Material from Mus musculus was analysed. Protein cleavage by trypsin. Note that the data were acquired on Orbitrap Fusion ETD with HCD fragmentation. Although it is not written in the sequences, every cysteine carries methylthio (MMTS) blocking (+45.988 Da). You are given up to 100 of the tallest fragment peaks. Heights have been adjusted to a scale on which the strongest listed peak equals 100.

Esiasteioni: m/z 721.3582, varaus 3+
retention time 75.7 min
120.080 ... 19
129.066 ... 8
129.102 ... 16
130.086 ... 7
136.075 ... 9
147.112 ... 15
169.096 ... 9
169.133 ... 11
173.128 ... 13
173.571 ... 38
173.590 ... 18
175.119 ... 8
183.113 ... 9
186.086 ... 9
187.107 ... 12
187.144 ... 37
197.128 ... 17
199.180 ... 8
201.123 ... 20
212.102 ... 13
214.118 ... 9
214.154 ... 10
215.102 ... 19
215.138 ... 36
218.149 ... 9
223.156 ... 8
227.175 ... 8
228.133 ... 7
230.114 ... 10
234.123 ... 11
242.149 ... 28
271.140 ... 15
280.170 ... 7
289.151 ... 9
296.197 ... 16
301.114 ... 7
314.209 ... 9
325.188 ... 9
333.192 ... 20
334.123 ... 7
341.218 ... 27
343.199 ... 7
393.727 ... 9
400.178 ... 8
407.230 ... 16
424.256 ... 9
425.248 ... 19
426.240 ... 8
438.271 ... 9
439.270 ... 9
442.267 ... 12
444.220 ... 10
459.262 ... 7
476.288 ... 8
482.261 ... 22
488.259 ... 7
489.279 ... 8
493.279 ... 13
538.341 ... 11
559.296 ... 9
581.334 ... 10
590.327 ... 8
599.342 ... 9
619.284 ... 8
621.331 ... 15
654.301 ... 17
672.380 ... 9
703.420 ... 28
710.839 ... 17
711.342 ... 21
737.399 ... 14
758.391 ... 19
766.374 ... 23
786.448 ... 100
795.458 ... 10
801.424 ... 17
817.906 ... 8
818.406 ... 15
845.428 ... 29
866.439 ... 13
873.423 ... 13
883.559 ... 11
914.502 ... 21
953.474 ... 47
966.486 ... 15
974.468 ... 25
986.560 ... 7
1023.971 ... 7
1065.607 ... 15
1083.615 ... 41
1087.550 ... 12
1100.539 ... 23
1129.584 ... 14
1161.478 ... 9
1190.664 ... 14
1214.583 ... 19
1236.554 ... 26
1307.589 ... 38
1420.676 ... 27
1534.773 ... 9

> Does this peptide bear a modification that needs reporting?
Negative.

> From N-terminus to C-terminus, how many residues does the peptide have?
A total of 19 residues.

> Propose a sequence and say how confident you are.
VDGQQTIIACIESHQFQAK
Confidence: fairly high, 90%

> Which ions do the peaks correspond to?
ion	m/z
y11	1307.589
y7	845.428
y12	1420.676
y10	1236.554
y8	974.468
y12 2+ isotope	711.342
y2-NH3	201.123
b2	215.102
y6	758.391
immonium F	120.080
y12 2+	710.839
y11 2+	654.301
y1-H2O	129.102
y5	621.331
y1	147.112
y14 2+ isotope	818.406
y15-NH3 2+	873.423
y4	493.279
y9	1087.550
a2	187.107
int(QTI-H2O)	325.188
y2	218.149
y14 2+	817.906
b4	400.178
int(DGQ)	301.114
int(QTI)	343.199
y1-NH3	130.086
int(IAC)	334.123

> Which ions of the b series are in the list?
b2 and b4.

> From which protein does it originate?
F-actin-capping protein subunit alpha-2 (Capza2, P47754), residues 148 to 166.

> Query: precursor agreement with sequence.
The calculated m/z equals 721.3505; accordingly, the error equals +10.7 ppm.